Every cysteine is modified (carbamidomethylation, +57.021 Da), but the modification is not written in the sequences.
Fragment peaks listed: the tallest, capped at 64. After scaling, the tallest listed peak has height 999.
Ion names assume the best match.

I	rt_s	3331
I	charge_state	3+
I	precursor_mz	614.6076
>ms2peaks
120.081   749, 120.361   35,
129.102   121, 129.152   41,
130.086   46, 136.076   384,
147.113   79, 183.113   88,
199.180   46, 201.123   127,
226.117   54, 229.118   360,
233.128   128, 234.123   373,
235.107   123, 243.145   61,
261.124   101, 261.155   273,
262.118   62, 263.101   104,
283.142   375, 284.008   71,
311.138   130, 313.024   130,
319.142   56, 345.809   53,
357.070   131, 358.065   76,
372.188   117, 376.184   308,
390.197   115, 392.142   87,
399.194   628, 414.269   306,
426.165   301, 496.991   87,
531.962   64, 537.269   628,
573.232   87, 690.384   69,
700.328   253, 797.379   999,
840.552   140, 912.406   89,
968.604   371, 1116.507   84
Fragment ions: immonium F (120.081), y1-H2O (129.102), y1-NH3 (130.086), immonium Y (136.076), y1 (147.113), a2 (201.123), b2 (229.118), internal PY-CO (233.128), internal DF-CO (235.107), y2-H2O (243.145), internal PY (261.124), y2 (261.155), internal DF (263.101), internal FY-CO (283.142), internal FY (311.138), y3-H2O (372.188), b3 (376.184), y3 (390.197), internal FDE (392.142), y6²⁺ (399.194), internal DFY (426.165), y4 (537.269), internal DFYF (573.232), y5 (700.328), y6 (797.379)
Sequence: IDFYFDENPYFENK at M+1
Chance of being right: 90%
Modifications: none
Monoisotopic mass: 1839.7992 Da
Share of listed intensity explained: 73%
Backbone bonds with an ion: 8 of 13
Measured neutral mass: 1840.801 Da (M+1 peak)
Order not shown by the fragments: I1-D2, Y4-N8

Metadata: The sample was taken from Homo sapiens. The protease here was trypsin. How were the ions fragmented? By HCD.